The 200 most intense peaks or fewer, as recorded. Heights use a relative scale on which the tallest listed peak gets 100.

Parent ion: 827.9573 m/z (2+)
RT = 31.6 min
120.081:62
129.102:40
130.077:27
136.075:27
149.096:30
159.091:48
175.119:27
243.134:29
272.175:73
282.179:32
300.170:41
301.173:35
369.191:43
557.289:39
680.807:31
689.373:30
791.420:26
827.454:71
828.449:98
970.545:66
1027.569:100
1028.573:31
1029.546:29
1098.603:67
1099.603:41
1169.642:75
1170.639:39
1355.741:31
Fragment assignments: 175.119 y1, 689.373 y7, 970.545 y10, 1027.569 y11, 1098.603 y12, 1169.642 y13, 1355.741 y15, 300.170 b2, 369.191 b3-H2O, 272.175 a2, 282.179 int(PLA), 120.081 immonium F, 159.091 immonium W, 1028.573 y11 isotope, 1099.603 y12 isotope, 1170.639 y13 isotope
Candidate: WLSVAAGPLAFGPAAAR
Probability: 90%
Close rivals: -
Elemental formula: C78H119N21O19
Theoretical neutral mass: 1653.8991 Da
Mass error: +0.6 ppm
Matched intensity: 63%
Backbone bonds with an ion: 7 of 16
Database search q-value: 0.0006

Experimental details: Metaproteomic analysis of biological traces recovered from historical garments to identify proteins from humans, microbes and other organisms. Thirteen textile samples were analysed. enzyme=trypsin. Analysis was carried out on Orbitrap Astral.